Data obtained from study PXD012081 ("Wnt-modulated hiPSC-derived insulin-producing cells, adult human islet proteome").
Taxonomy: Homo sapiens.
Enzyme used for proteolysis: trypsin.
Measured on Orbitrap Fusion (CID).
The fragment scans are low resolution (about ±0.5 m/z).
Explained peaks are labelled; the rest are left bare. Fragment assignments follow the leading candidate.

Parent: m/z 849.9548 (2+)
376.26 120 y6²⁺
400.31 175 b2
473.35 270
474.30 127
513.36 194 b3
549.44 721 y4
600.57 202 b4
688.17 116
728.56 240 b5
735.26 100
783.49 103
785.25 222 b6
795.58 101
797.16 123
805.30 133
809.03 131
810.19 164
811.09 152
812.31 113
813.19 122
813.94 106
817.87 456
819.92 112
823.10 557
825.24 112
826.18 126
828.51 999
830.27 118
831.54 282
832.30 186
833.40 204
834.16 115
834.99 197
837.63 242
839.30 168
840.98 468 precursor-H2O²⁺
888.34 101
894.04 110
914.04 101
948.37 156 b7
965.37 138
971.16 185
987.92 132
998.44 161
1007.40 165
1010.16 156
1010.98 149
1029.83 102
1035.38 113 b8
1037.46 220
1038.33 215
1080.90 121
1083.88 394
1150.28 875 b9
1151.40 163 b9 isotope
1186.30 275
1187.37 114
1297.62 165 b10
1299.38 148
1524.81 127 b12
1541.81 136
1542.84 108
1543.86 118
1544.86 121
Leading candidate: (tmt)-GLLSQGYSDFINR - very high, 99%
Modifications: a TMT 6/10/11-plex tag on the N-terminus | Mass error: +0.6 ppm | Intensity explained: 30% | Bonds covered: 10 of 12 | Protein match: ATP-dependent RNA helicase DDX1 (DDX1, Q92499) | Protein positions: 374-386 | Measured neutral mass: 1697.895 Da | Peptide ends: one end was not made by the enzyme | Order taken from the database: G1-L2, I11-N12